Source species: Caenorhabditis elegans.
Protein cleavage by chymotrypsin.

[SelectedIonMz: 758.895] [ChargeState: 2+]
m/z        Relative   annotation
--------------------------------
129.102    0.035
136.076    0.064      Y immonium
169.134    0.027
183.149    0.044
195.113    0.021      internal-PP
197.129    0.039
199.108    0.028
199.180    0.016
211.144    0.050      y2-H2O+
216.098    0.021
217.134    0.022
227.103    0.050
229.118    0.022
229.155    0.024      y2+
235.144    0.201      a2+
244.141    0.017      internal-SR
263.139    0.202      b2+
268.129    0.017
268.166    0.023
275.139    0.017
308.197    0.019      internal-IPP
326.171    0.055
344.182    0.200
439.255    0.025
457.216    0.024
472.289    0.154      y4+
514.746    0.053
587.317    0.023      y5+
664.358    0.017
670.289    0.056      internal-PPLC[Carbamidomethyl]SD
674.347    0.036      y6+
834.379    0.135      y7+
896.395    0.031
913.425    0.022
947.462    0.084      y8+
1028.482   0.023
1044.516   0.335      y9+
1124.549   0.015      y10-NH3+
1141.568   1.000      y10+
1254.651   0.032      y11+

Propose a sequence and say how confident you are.
VYIPPLC[Carbamidomethyl]SDSRPL (confident, 99%)

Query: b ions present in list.
b2.

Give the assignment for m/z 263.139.
m/z 263.139 corresponds to b2+, i.e. the first 2 residues (VY), charge 1+.